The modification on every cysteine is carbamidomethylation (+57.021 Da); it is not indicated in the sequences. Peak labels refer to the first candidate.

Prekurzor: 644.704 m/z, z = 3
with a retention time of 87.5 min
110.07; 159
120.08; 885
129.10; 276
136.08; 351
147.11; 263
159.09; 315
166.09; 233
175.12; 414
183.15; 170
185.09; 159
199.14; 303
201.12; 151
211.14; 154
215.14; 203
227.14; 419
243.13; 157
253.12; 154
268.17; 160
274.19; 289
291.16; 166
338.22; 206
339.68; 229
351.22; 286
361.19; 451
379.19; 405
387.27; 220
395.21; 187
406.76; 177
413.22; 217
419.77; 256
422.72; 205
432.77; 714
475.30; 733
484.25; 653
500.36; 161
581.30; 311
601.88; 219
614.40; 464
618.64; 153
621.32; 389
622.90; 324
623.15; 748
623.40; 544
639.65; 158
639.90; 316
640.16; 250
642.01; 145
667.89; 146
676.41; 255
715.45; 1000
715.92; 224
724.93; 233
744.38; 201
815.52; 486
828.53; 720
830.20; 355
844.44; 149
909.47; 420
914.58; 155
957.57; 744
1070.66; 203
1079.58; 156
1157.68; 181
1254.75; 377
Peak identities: 175.12 -> y1 +R, 274.19 -> y2 +V, 387.27 -> y3 +L, 500.36 -> y4 +L, 614.40 -> y5 +N, 715.45 -> y6 +T, 828.53 -> y7 +L, 957.57 -> y8 +E, 1070.66 -> y9 +I, 1157.68 -> y10 +S, 1254.75 -> y11 +P, 676.41 -> y12(2+) +P, 724.93 -> y13(2+) +P, 227.14 -> b2 +(+26)-VT, 413.22 -> b3 +W, 484.25 -> b4 +A, 581.30 -> b5 +P, 667.89 -> y12-NH3(2+), 715.92 -> y13-H2O(2+), 395.21 -> b3-H2O, 844.44 -> b8-H2O, 199.14 -> a2, 159.09 -> Imm-W
Top candidate: (+26)-VTWAPPPSIELTNLLVR
Confidence: favoured, 75%
Also possible: other (outside chance, 25%)
Measured neutral mass: 1931.090 Da

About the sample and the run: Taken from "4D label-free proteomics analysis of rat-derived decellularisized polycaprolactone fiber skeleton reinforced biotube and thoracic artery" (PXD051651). The origin of the sample is Rattus norvegicus. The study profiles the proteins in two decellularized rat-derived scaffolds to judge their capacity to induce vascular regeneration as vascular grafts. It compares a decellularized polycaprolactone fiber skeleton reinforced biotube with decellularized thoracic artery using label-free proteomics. Experimental condition: material: decellularized polycaprolactone fiber reinforced biotube. The sample was digested using trypsin. The instrument in this experiment was Orbitrap Fusion; ions were fragmented by HCD.